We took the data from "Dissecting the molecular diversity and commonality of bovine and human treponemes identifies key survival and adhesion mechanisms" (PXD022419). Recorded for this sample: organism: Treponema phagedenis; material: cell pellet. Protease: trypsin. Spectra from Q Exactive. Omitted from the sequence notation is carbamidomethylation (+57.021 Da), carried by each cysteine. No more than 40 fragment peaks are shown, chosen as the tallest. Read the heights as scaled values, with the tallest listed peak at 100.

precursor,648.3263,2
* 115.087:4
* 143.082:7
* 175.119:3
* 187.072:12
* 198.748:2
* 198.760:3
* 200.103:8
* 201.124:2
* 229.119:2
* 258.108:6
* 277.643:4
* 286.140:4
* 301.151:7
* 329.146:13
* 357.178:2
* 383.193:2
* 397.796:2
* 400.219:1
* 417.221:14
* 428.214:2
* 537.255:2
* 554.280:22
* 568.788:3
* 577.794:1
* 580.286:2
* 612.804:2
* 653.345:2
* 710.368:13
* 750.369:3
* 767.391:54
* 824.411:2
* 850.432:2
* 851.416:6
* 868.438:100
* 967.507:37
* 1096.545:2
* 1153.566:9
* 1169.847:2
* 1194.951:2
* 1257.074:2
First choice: AAGEVTGGVHGANR
Confidence: 0.99
Modifications: none; Theoretical neutral mass: 1294.6378 Da; Intensity explained: 93%; Cleavages seen: 11 of 13
Interpreted peaks:
* 115.087 = a2
* 143.082 = b2
* 175.119 = y1
* 187.072 = int(GE)
* 200.103 = b3
* 201.124 = int(VT)
* 229.119 = int(EV)
* 258.108 = int(AGE)
* 286.140 = int(GEV)
* 301.151 = a4
* 329.146 = b4
* 357.178 = int(AGEV)
* 400.219 = a5
* 417.221 = y4
* 428.214 = b5
* 537.255 = y5-NH3
* 554.280 = y5
* 612.804 = y13 2+
* 653.345 = y6
* 710.368 = y7
* 750.369 = y8-NH3
* 767.391 = y8
* 850.432 = y9-H2O
* 851.416 = y9-NH3
* 868.438 = y9
* 967.507 = y10
* 1096.545 = y11
* 1153.566 = y12